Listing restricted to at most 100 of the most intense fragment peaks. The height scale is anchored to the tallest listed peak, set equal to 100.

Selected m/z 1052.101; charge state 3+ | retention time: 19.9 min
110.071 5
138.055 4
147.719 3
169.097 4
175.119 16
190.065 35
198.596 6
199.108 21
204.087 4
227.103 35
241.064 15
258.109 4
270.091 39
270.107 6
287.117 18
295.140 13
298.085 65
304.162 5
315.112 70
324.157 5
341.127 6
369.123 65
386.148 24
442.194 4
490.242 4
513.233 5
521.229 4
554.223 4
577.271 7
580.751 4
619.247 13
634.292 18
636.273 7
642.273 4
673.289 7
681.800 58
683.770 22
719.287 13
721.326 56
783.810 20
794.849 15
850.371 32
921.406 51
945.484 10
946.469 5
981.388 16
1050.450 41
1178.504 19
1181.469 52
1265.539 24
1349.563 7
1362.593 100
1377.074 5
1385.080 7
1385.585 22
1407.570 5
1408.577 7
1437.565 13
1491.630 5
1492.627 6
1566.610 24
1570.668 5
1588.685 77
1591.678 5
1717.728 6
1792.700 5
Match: [Carbamidomethyl]-C[Carbamidomethyl]PAPGDTQHSEEAEPEPSQEAESGSWER
Certainty: 55%
Precursor neutral mass: 3153.281 Da
Peak identities: Imm-H 110.071 | int PA 169.097 | y1 175.119 | a1 190.065 | int EP-CO 199.108 | int EP 227.103 | int QE 258.109 | int PGD 270.107 | a2 287.117 | y2 304.162 | b2 315.112 | int PEP 324.157 | b3 386.148 | int EPSQ 442.194 | y3 490.242 | int PSQEA 513.233 | y4 577.271 | y10-H2O(2+) 580.751 | b11(2+) 619.247 | y5 634.292 | int PGDTQH 636.273 | int PSQEAE 642.273 | y12-NH3(2+) 673.289 | y12(2+) 681.800 | b12(2+) 683.770 | b13(2+) 719.287 | y6 721.326 | b14(2+) 783.810 | y14(2+) 794.849 | y7 850.371 | y8 921.406 | y9 1050.450 | y10 1178.504 | y11 1265.539 | y12 1362.593 | y25(2+) 1385.080 | y25(2+) iso1 1385.585 | b13 1437.565 | y13 1491.630 | y13 iso1 1492.627 | b14 1566.610 | y14-H2O 1570.668 | y14 1588.685 | y15 1717.728 | b16 1792.700

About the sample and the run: Origin (species): Homo sapiens. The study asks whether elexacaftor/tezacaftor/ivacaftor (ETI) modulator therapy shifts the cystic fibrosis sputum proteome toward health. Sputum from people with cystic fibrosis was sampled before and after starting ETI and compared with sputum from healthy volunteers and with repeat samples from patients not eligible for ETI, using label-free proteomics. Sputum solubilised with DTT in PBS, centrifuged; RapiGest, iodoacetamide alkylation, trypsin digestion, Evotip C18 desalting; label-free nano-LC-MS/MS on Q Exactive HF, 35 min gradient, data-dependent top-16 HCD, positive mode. Conditions of this sample: material: sputum. Digestion: trypsin. The instrument was Q Exactive HF.